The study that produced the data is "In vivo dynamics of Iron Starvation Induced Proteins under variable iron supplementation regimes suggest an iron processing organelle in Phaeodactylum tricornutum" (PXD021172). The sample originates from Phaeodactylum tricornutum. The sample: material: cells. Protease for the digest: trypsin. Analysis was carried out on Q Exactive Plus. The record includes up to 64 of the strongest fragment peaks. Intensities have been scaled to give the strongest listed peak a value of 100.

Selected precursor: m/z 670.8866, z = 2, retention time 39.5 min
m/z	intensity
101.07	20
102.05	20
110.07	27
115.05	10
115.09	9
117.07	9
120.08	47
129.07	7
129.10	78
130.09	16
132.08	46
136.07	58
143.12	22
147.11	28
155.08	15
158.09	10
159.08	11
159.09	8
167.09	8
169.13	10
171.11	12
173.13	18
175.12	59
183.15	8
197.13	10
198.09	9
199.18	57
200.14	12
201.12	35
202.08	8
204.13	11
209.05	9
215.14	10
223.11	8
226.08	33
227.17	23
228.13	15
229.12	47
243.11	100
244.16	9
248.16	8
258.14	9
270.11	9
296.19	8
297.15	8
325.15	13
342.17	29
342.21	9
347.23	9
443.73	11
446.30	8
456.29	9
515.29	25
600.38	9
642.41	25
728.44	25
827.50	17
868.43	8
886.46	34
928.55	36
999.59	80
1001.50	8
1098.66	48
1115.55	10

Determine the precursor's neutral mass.
The value is 1339.759 Da, the product of (m/z − 1.00728) and 2.

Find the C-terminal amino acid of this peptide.
Arginine, symbol R.

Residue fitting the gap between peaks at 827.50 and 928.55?
The difference is 101.05, which corresponds to threonine (T), residue mass 101.05.

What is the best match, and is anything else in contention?
NQVATVQNVLVR, probability 99%

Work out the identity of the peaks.
imm. Q (101.07); y1-NH3 (158.09); y1 (175.12); b2-NH3 (226.08); b2 (243.11); b3-NH3 (325.15); y5 (600.38); y6 (728.44); y7 (827.50); y8 (928.55); y9 (999.59); y10 (1098.66)

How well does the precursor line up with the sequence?
The calculated m/z comes out at 670.8859, for an error of +1.1 ppm.

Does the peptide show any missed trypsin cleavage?
None.

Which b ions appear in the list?
b2.

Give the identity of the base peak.
m/z 243.11 is labelled b2, which refers to the first 2 residues (NQ), charge 1+.